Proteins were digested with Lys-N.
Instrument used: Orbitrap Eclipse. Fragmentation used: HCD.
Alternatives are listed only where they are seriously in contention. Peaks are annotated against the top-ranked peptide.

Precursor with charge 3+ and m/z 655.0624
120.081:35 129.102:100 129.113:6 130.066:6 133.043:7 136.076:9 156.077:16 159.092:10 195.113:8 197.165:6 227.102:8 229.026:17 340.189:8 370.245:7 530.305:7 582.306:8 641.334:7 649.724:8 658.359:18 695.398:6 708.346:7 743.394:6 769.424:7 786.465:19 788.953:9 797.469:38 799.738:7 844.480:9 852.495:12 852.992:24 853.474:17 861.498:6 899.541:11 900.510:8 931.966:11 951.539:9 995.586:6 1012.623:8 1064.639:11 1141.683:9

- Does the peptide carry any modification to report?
  No, none to report.

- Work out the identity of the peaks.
  530.31 -> y4; 658.36 -> y5; 786.47 -> y6; 899.54 -> y7; 1012.62 -> y8; 1141.68 -> y9; 797.47 -> y13^2; 861.50 -> y14^2; 370.25 -> b3; 951.54 -> b8; 1064.64 -> b9; 641.33 -> y5-NH3; 769.42 -> y6-NH3; 995.59 -> y8-NH3; 788.95 -> y13-NH3^2; 852.50 -> y14-H2O^2; 852.99 -> y14-NH3^2; 340.19 -> int(PEI); 695.40 -> int(PEILEL); 129.11 -> imm(R)

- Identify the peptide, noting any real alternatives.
  KIQPEILELIKQQRLN
Conf.: high, 99%

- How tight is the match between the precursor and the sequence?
  The theoretical m/z is 655.0615, which gives an error of +1.4 ppm.

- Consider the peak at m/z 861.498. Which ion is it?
  m/z 861.498 is identified as y14^2, representing the last 14 residues (QPEILELIKQQRLN), charge 2+.